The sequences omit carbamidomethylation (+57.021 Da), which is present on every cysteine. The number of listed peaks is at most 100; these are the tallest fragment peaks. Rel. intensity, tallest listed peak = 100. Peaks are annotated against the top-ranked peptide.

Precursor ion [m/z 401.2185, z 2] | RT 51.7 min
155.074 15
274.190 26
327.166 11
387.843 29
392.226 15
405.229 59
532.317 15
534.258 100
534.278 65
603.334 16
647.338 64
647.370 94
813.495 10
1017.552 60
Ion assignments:
274.190  y2 +VR
405.229  y3 +M
534.278  y4 +E
Rank 1: GPLEMVR (0.95)
Modified residues: none
Monoisotopic mass: 800.4215 Da
Precursor mass error: +1.2 ppm
Intensity explained: 26%
Bond coverage: 3 of 6
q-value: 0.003
From protein: Gill-specific calpain (D915_007534, A0A4E0RLB3)
Position in protein: 301-307
Precursor neutral mass: 800.422 Da
Order not fixed by the main ion series: G1-L3, V6-R7

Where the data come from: Taxon: Fasciola hepatica. Sample details: material: extracellular vesicles from excretory-secretory products; time: adult stage, 5 h culture; extract: gravity flow dialysis isolation. The peptides result from digestion with trypsin.